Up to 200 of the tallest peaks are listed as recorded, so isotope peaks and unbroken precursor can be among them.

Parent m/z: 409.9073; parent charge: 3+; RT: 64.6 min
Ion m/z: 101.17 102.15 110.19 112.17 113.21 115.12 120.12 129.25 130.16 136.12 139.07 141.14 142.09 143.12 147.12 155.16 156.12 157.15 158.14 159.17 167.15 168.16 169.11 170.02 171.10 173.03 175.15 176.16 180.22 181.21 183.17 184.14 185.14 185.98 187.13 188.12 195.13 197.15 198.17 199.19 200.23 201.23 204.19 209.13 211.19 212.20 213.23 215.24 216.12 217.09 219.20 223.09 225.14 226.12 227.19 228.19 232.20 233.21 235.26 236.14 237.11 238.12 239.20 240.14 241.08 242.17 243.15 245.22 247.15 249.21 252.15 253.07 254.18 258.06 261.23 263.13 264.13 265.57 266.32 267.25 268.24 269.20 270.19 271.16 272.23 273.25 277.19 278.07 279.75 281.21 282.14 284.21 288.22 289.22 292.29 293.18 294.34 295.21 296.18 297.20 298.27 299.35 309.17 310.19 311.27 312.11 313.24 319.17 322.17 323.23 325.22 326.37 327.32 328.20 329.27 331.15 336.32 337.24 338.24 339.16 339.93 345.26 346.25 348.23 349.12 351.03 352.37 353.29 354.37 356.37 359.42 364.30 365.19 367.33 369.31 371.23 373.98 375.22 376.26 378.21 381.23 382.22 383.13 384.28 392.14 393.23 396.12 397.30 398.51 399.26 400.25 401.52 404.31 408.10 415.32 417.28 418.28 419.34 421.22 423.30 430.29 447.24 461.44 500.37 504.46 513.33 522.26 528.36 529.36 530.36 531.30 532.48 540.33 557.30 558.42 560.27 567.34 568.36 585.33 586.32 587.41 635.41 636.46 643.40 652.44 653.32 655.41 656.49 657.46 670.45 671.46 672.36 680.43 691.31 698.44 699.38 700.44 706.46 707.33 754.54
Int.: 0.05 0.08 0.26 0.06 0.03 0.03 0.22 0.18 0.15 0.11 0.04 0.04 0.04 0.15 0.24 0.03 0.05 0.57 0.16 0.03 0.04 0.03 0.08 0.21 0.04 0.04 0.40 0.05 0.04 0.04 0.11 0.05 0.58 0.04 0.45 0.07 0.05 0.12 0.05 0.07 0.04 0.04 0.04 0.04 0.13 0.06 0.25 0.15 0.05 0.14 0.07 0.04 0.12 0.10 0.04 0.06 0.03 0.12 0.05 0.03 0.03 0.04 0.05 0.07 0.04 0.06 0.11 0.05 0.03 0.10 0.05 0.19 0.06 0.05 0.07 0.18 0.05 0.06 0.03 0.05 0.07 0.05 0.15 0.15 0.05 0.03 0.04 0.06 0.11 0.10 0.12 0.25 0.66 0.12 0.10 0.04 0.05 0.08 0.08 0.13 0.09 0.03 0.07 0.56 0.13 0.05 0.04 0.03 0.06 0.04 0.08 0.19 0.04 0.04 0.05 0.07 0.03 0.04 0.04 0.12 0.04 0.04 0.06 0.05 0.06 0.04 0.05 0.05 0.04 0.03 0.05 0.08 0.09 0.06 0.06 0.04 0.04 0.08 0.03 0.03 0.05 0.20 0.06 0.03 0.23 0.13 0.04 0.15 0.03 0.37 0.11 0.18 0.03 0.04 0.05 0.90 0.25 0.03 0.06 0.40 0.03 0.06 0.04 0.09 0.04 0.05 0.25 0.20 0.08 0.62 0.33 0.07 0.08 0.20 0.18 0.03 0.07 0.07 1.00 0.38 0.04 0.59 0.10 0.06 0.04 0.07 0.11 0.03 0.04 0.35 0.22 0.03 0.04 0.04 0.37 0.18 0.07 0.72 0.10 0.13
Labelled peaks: [(157.15, "y1-H2O"), (175.15, "y1"), (270.19, "b2"), (288.22, "y2"), (382.22, "b3-NH3"), (383.13, "b3-NH3 13C"), (399.26, "b3"), (417.28, "y3"), (418.28, "y3 13C"), (528.36, "b4"), (529.36, "b4 13C"), (530.36, "y4"), (585.33, "b5"), (586.32, "b5 13C"), (643.40, "y5"), (698.44, "b6"), (699.38, "b6 13C")]
Sequences that fit:
1) RLEEGLIELR	0.99
Mods: none | Error: +1.5 ppm | Intensity explained: 27% | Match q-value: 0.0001 | Residues whose order the peaks leave open: R1-L2

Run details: Source species: Salmonella phage SPN3US. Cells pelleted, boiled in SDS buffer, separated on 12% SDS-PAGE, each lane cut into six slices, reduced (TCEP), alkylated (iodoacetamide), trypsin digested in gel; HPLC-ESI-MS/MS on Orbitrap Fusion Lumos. Digestion was done with trypsin. The peptides were measured on Orbitrap Fusion Lumos. Expect fragment mass errors of up to 0.5 m/z.